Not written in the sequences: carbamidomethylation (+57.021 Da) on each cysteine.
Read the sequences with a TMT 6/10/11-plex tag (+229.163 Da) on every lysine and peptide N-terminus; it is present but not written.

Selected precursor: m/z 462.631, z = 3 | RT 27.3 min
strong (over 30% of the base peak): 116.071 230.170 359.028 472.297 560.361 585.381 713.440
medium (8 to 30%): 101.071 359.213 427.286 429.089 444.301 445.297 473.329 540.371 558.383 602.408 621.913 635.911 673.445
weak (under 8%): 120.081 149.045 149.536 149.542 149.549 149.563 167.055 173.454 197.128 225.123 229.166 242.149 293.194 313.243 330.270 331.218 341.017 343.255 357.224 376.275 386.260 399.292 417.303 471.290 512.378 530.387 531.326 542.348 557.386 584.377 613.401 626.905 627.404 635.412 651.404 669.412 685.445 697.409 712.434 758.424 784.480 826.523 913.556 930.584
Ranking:
- ELLQLSKP, 99%
Modifications: only the fixed ones; Molecular formula: C58[13C]8H114N12[15N]2O17; Monoisotopic mass: 1384.8695 Da; Explained intensity: 74%; Bonds covered: 7 of 7; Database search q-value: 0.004; Protein: Proenkephalin-A (PENK, P01210); Protein positions: 67-74; Taxon: Homo sapiens; Precursor neutral mass: 1384.871 Da; Termini: one end was not made by the enzyme; Residues the ladder does not order: none
Interpreted peaks: {"472.297": "b2+", "585.381": "b3+", "713.440": "b4+", "230.170": "intact tag", "116.071": "y1+", "560.361": "y3+", "635.911": "b7++", "673.445": "y4+", "473.329": "y2+", "359.213": "b1+", "427.286": "internal-SK-H2O", "445.297": "internal-SK", "101.071": "imm. Q", "558.383": "internal-LSK", "540.371": "internal-LSK-H2O", "444.301": "a2+", "685.445": "a4+", "557.386": "a3+", "627.404": "b7-H2O++ iso1", "826.523": "b5+", "626.905": "b7-H2O++", "913.556": "b6+", "784.480": "y5-NH3+", "331.218": "a1+", "542.348": "y3-H2O+", "242.149": "internal-LQ", "417.303": "internal-SK-CO"}

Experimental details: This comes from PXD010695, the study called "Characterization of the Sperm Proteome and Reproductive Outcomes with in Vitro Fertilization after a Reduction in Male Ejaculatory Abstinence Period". In terms of species, the sample is from Homo sapiens. Cleavage enzyme: trypsin. Fragmentation: HCD; instrument: Orbitrap Fusion.